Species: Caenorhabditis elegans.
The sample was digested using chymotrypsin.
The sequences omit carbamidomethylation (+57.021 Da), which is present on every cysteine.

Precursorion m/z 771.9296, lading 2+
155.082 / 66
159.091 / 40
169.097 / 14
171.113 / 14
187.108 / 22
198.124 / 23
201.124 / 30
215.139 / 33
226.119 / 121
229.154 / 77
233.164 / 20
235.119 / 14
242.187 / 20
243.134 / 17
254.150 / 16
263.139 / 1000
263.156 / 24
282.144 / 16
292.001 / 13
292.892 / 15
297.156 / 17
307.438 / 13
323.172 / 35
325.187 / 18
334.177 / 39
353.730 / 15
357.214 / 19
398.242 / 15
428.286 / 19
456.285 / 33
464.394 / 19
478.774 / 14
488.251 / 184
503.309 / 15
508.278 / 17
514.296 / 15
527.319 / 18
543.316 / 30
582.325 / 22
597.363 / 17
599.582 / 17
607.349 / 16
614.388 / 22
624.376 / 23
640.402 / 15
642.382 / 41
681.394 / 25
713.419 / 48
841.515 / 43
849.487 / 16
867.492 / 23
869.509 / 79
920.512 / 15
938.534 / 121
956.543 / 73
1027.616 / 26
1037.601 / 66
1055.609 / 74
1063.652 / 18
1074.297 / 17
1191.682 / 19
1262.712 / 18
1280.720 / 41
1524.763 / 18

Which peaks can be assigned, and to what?
263.139 = y2 +PF; 334.177 = y3 +A; 488.251 = y5 +PG; 242.187 = b2 +KI; 357.214 = b3 +D; 456.285 = b4 +V; 543.316 = b5 +S; 642.382 = b6 +V; 713.419 = b7 +A; 869.509 = b9 +GV; 956.543 = b10 +S; 478.774 = b10^2; 1055.609 = b11 +V; 1280.720 = b14 +PGA; 624.376 = b6-H2O; 938.534 = b10-H2O; 1037.601 = b11-H2O; 1191.682 = b13-H2O; 1262.712 = b14-H2O; 428.286 = a4; 614.388 = a6; 841.515 = a9; 1027.616 = a11; 155.082 = internal PG; 169.097 = internal AP; 171.113 = internal VA; 187.108 = internal VS; 226.119 = internal PGA; 254.150 = internal VPG; 323.172 = internal PGAP; 325.187 = internal VPGA

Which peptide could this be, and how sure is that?
KIDVSVAGVSVPGAPF (confident)

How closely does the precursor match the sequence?
The expected m/z is 771.9299, making the error -0.5 ppm.